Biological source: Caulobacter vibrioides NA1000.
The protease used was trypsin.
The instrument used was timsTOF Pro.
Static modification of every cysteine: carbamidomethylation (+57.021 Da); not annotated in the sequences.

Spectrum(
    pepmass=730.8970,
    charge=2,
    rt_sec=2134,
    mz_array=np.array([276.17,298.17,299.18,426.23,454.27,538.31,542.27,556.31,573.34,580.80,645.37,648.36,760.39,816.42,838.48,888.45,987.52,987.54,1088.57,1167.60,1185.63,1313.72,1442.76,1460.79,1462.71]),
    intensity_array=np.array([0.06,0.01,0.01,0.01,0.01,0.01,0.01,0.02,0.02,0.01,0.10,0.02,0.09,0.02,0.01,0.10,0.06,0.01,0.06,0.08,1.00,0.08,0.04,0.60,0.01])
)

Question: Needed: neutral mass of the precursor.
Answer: M = (m/z − 1.00728) × 2 = 1459.779 Da.

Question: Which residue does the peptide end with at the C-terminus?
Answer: Arginine, written R.

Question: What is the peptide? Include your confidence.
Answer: {"FKPTVQDGNSVLR": 0.99}

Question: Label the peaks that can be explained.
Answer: 276.17 b2+, 426.23 int(PTVQ), 556.31 b5-NH3+, 573.34 b5+, 645.37 y6+, 648.36 y12-H2O++, 760.39 y7+, 816.42 b7+, 888.45 y8+, 987.52 y9+, 1088.57 y10+, 1167.60 y11-H2O+, 1185.63 y11+, 1313.72 y12+, 1460.79 parent+

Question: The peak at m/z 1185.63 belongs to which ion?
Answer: m/z 1185.63 is due to y11+, that is, the last 11 residues (PTVQDGNSVLR), charge 1+.

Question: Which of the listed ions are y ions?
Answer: y6, y7, y8, y9, y10, y11 and y12.

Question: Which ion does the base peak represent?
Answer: What appears at m/z 1185.63 is y11+, namely the last 11 residues (PTVQDGNSVLR), charge 1+.